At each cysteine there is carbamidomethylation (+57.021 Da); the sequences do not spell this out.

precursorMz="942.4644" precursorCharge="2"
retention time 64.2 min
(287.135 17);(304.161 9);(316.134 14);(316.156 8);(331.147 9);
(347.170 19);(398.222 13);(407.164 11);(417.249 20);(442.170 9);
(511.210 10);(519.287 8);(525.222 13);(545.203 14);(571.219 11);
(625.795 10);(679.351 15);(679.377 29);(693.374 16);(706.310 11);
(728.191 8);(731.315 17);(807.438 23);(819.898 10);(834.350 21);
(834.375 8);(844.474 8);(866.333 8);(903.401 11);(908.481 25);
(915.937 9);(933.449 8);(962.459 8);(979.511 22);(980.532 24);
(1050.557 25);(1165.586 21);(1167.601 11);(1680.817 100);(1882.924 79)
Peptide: AQFGSDLDAATQYVLER
Confidence: 99%
Formula: C82H126N22O29
Calculated monoisotopic mass: 1882.9061 Da
Error: +4.3 ppm
Backbone bonds with an ion: 9 of 16
Measured neutral mass: 1882.914 Da
Residues the ladder does not order: A1-F3, G4-L7, Y13-V14, E16-R17
What each peak is: 304.161 y2, 417.249 y3, 679.377 y5, 807.438 y6, 908.481 y7, 979.511 y8, 1050.557 y9, 1165.586 y10, 347.170 b3, 834.375 b8, 287.135 y2-NH3, 933.449 precursor-H2O 2+

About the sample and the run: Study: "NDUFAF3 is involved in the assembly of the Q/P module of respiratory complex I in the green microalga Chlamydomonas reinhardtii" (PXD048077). The sample derives from Chlamydomonas reinhardtii. Sample conditions: material: purified mitochondria; extract: immunoprecipitation eluate. The digest was prepared with trypsin. The measurements were made on Q Exactive.